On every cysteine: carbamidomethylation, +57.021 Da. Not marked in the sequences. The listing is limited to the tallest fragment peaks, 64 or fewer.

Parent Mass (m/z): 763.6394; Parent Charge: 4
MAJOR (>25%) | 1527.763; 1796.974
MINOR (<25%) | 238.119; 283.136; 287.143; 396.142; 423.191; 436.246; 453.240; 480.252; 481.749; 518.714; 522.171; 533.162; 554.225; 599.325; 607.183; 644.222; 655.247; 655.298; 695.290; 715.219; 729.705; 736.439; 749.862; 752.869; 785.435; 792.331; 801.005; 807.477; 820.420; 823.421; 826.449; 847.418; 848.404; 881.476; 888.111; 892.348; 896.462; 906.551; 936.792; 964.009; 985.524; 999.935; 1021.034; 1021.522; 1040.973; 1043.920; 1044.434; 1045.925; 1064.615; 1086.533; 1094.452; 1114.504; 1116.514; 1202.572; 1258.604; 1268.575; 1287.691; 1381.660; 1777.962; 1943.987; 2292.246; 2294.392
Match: LIYFIDDMNMPEVDKYGTVAPHTLIR
Confidence in the match: strong, 90%
Mods: none; Formula: C139H215N33O40S2; Monoisotopic mass: 3050.5246 Da; Mass error: +1.3 ppm; Matched intensity: 18%; Cleavages seen: 10 of 25; Protein match: Dynein axonemal heavy chain 17 (Dnah17, Q69Z23); Observed mass: 3050.528 Da; Residues the ladder does not order: L1-Y3, F4-D7, P11-E12, V13-Y16, G17-T18, P21-R26
Peaks accounted for: 599.33 y16³⁺ | 736.44 y6 | 785.44 y14²⁺ | 807.48 y7 | 888.11 y23³⁺ | 906.55 y8 | 964.01 y17²⁺ | 1021.03 y18²⁺ | 1064.62 y10 | 1086.53 y19²⁺ | 1114.50 b19-NH3²⁺ | 1777.96 y16-H2O

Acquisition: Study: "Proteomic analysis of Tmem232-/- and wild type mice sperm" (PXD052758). The sample material stems from Mus musculus. The sample: material: sperm from caudal epididymis; time: 8 weeks old; multiplexed genotypes: Tmem232 knockout and wild type. Digestion of the proteins employed trypsin. The measurements were made on timsTOF Pro. Note that fragments of known charge are reported as if singly charged.